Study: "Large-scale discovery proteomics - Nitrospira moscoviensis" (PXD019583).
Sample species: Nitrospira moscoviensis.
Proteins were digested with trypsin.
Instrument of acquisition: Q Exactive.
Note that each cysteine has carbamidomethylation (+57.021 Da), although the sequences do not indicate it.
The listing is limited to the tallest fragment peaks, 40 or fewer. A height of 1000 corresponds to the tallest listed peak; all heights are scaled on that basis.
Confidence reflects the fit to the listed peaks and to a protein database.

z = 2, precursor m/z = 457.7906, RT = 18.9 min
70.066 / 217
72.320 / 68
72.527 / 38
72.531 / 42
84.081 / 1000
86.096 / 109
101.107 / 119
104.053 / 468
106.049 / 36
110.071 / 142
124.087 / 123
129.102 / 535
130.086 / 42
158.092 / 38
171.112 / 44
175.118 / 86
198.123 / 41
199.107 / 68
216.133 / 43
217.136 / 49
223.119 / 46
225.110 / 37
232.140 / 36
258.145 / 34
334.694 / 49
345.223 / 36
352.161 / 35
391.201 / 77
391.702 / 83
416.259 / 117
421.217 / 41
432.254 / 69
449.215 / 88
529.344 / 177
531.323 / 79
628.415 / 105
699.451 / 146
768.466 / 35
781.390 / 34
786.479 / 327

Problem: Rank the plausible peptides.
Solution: KSAVLALGR [0.99]

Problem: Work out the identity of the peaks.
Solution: immonium K-NH3 84.081 | y8 786.479 | y5 529.344 | y7 699.451 | a1 101.107 | y4 416.259 | immonium L/I 86.096 | y6 628.415 | y1 175.118 | b2-NH3 199.107 | b2 216.133 | b2-H2O 198.123 | y1-NH3 158.092 | y3 345.223 | y2 232.140 | y8-H2O 768.466 | SAV internal 258.145